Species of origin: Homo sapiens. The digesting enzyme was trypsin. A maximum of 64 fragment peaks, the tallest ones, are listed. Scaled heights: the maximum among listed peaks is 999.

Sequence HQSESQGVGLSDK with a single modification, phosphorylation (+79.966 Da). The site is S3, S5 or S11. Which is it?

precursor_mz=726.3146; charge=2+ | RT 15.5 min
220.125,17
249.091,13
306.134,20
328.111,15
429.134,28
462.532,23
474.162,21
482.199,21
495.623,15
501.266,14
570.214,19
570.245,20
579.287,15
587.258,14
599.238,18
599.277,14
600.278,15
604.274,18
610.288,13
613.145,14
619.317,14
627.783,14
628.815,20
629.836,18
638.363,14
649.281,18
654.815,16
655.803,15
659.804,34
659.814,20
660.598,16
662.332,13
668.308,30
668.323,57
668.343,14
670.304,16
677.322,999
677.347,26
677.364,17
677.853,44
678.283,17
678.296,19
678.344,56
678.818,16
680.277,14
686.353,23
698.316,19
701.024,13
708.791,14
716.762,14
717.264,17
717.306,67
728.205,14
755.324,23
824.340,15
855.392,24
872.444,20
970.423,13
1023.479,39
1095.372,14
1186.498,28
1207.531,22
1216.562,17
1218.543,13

The residue carrying it is S11: HQSESQGVGLS(+79.97)DK. The evidence from y3 at 429.134, y7 at 755.324 and b10 at 1023.479 fits S11 and not S5. Checked against y3 at 429.134, y7 at 755.324 and b10 at 1023.479: S11 fits, no fit for S3.

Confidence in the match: high
Peak assignments:
| m/z | ion |
|---|---|
| 429.13 | y3 |
| 482.20 | b4 |
| 501.27 | y5-H3PO4 |
| 599.24 | y5 |
| 604.27 | b12-H3PO4²⁺ |
| 649.28 | y12-NH3²⁺ |
| 677.32 | p-H3PO4²⁺ |
| 698.32 | y6 |
| 717.31 | p-H2O²⁺ |
| 755.32 | y7 |
| 872.44 | y9-H3PO4 |
| 970.42 | y9 |
| 1023.48 | b10 |
| 1186.50 | y11 |
| 1207.53 | b12-H3PO4 |
| 1216.56 | y12-H3PO4 |